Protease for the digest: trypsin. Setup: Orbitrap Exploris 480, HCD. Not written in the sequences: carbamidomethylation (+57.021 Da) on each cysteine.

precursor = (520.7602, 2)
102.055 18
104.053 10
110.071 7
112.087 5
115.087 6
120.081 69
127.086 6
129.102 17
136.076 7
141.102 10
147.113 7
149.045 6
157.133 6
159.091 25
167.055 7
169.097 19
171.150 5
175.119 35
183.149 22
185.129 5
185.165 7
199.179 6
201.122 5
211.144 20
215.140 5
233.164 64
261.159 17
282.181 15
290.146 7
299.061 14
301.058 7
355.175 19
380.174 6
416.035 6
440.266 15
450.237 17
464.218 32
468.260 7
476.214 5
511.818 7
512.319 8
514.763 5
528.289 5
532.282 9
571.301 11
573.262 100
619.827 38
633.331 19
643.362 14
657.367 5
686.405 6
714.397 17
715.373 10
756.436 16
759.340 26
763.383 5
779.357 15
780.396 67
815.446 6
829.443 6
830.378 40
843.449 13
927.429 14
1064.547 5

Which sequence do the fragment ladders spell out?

With m/z 520.7602 and charge 2+, the precursor has a neutral mass of 1039.506 Da.

y series, C-terminal end first, starting from the mass of water plus a proton (19.018):
y1 175.119: +156.101 = R
y2 290.146: +115.027 = D
y? 476.214: +186.068 = a mass that would fit W, or A + D, or E + G
y? 573.262: +97.048 = P
y? 759.340: +186.078 = W
y? 830.378: +71.038 = A
y? 927.429: +97.051 = P
MH+ - last y ion: 113.08 = L/I

b ions: N-terminus first, starting mass one proton (1.007):
b2 211.144: +210.137 = a mass that would fit L/I + P
b3 282.181: +71.037 = A
b4 468.260: +186.079 = W

Together the steps give LPAWP(186.068 Da)DR, with each open stretch written as its mass. L = Leu or Ile.

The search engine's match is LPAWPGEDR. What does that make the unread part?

GE weighs 186.064, for the gap of 186.068.
Total: 1039.509 Da calculated, 1039.506 Da from the precursor.

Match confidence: 99%
Peak labels: 175.119 y1, 290.146 y2, 476.214 y4, 573.262 y5, 759.340 y6, 380.174 y6++, 830.378 y7, 927.429 y8, 464.218 y8++, 211.144 b2, 282.181 b3, 468.260 b4, 183.149 a2, 440.266 a4, 355.175 PAW internal, 102.055 immonium E, 112.087 immonium R-NH3, 159.091 immonium W